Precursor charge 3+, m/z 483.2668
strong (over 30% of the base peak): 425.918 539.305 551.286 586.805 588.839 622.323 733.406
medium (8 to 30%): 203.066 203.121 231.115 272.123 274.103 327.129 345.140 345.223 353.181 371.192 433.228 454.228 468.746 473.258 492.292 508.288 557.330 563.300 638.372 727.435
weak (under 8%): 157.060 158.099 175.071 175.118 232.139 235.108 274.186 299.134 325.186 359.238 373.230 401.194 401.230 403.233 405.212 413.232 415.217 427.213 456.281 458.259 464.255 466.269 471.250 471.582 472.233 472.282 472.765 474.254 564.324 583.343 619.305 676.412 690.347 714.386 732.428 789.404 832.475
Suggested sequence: GDVVLVNDKYGIR
Match confidence: confident
PTMs: none; Chemical formula: C64H106N18O20; Theoretical neutral mass: 1446.7831 Da; Error: -3.1 ppm; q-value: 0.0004; Order not shown by the fragments: G1-D2, L5-V6, N7-K9, G11-I12
Marked peaks:
175.118 → y1+
272.123 → b3+
345.223 → y3+
353.181 → b4-H2O+
371.192 → b4+
425.918 → y11+++
433.228 → y7++
466.269 → b5-H2O+
474.254 → y8-NH3++
508.288 → y4+
539.305 → y9++
583.343 → b6+
588.839 → y10++
638.372 → y11++

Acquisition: Digestion: trypsin. Spectra from LTQ Orbitrap Velos, fragmentation method CID.